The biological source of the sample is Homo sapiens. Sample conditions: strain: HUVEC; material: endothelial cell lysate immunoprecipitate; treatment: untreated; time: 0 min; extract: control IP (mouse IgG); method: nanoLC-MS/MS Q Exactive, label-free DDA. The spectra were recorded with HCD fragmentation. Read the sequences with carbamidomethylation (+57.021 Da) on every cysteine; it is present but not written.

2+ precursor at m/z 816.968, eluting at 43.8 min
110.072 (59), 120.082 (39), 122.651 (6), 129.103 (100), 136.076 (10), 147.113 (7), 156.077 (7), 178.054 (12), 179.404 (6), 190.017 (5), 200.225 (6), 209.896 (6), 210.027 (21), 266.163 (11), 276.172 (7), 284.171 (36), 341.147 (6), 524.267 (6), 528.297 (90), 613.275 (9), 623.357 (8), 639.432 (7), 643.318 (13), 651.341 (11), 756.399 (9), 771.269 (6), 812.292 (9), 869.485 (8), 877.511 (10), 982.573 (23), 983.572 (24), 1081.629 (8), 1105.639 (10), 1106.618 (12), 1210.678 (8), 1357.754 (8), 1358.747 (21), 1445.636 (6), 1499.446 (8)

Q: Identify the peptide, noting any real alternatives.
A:
* KFFEVILIDPFHK	confident, 99%

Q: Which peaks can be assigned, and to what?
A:
110.072	immonium H
120.082	immonium F
129.103	y_1-H2O
147.113	y_1
266.163	y_2-H2O
276.172	b_2
284.171	y_2
528.297	y_4
623.357	a_5
643.318	y_5
651.341	b_5
756.399	y_6
869.485	y_7
877.511	b_7
982.573	y_8
983.572	y_8+i
1081.629	y_9
1105.639	b_9
1210.678	y_10
1357.754	y_11

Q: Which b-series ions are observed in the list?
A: b2, b5, b7 and b9.

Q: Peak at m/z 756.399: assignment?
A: m/z 756.399 = y_6; the last 6 residues (IDPFHK), charge 1+.

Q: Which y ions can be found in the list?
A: y1, y2, y4, y5, y6, y7, y8, y9, y10 and y11.

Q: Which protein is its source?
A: Large ribosomal subunit protein eL15 (RPL15, P61313), residues 128 to 140.